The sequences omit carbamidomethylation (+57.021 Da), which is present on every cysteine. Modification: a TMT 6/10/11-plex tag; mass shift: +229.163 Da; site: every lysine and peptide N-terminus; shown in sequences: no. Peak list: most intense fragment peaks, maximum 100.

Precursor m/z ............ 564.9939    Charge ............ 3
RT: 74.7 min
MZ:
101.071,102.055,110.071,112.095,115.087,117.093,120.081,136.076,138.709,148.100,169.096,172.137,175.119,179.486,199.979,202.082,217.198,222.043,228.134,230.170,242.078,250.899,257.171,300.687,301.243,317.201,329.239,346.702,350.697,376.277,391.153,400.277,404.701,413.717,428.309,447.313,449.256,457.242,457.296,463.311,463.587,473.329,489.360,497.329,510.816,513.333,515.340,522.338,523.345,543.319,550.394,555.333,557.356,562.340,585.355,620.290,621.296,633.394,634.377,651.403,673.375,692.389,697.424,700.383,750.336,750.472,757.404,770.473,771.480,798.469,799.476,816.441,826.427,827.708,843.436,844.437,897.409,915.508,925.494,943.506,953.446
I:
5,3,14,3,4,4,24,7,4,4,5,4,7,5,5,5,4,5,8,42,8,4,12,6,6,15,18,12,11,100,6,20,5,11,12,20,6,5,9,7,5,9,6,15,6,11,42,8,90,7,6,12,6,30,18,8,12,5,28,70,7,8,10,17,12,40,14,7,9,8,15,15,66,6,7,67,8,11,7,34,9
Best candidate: VAGQDGSVVQFK
Confidence in the match: 0.99
Formula: C70[13C]8H127N17[15N]2O22 | Precursor error: -0.8 ppm | Explained intensity: 58% | Bonds covered: 11 of 11 | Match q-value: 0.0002 | Source protein: Small ubiquitin like modifier 2 (SUMO2, A0ABI8AK76) | Position in protein: 149-160 | Protein's organism: Felis catus
Annotated peaks:
mz,ion
376.28,y1
523.35,y2
651.40,y3
844.44,b7
826.43,b7-H2O
230.17,whole tag
750.47,y4
943.51,b8
634.38,y3-NH3
120.08,imm(F)
400.28,b2
329.24,b1
585.36,b4
700.38,b5
816.44,a7
757.40,b6
915.51,a8
457.30,b3
228.13,internal VQ
925.49,b8-H2O
301.24,a1
633.39,y3-H2O
101.07,imm(Q)

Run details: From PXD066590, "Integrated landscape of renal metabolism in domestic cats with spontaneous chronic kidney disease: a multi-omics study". Sample origin: Felis catus. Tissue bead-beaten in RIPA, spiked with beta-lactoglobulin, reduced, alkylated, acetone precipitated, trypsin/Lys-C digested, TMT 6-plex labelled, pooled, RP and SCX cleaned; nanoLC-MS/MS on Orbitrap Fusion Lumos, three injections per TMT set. Conditions of this sample: material: kidney medulla. Proteolysis: trypsin. The instrument in this experiment was Orbitrap Fusion Lumos.